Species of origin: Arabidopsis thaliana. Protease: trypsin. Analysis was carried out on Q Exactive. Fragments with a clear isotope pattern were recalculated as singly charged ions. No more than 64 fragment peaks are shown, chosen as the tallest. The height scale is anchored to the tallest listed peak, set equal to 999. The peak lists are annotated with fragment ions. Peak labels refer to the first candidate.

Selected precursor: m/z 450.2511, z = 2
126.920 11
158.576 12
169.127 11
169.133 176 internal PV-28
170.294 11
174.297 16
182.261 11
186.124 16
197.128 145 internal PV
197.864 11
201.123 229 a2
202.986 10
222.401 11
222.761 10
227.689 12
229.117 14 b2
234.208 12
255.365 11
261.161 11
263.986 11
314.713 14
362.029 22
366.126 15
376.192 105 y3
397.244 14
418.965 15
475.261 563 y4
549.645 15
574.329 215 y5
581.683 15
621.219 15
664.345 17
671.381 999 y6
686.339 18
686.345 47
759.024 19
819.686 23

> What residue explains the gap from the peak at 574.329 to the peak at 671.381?
The gap comes to 97.052. The residue that fits is proline (P), residue mass 97.053.

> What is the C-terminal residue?
R, arginine.

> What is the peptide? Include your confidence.
DLPVVSNR
Match confidence: 0.98

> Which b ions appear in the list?
b2.

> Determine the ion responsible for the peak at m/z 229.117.
m/z: 229.117 | Ion: b2 | Description: the first 2 residues (DL), charge 1+